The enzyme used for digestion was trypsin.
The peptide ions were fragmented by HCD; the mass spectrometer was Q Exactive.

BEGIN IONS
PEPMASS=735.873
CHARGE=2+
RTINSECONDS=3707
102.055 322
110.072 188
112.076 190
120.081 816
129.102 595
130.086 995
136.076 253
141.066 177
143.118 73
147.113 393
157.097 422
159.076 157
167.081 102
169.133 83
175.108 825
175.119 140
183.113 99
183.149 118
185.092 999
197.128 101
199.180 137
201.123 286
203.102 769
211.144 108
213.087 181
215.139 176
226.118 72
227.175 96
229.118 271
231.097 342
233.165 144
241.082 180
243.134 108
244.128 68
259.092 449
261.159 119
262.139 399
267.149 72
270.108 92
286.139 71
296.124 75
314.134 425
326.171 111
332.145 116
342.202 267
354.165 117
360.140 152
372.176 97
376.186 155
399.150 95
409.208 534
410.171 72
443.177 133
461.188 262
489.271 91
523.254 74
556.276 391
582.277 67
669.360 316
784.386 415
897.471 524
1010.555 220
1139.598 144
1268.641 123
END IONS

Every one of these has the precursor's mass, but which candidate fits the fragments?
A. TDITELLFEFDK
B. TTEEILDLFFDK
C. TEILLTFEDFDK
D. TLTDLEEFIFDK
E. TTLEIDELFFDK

TTEEILDLFFDK, labeled B. Number of matched b and y ions: 3 for A, 13 for B, 4 for C, 5 for D and 7 for E.

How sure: firm
Peak labels: 102.055 = immonium E | 120.081 = immonium F | 129.102 = y1-H2O | 130.086 = y1-NH3 | 147.113 = y1 | 175.108 = a2 | 185.092 = b2-H2O | 199.180 = int. IL-CO | 201.123 = int. LD-CO | 203.102 = b2 | 213.087 = int. TE-H2O | 215.139 = int. EI-CO | 227.175 = int. IL | 229.118 = int. LD | 231.097 = int. TE | 233.165 = int. LF-CO | 241.082 = int. EE-H2O | 243.134 = int. EI | 244.128 = y2-H2O | 259.092 = int. EE | 261.159 = int. LF | 262.139 = y2 | 314.134 = b3-H2O | 332.145 = b3 | 342.202 = int. ILD | 354.165 = int. EEI-H2O | 360.140 = int. TEE | 372.176 = int. EEI | 376.186 = int. DLF | 409.208 = y3 | 410.171 = int. FFD | 443.177 = b4-H2O | 461.188 = b4 | 489.271 = int. LDLF | 523.254 = int. DLFF | 556.276 = y4 | 669.360 = y5 | 784.386 = y6 | 897.471 = y7 | 1010.555 = y8 | 1139.598 = y9 | 1268.641 = y10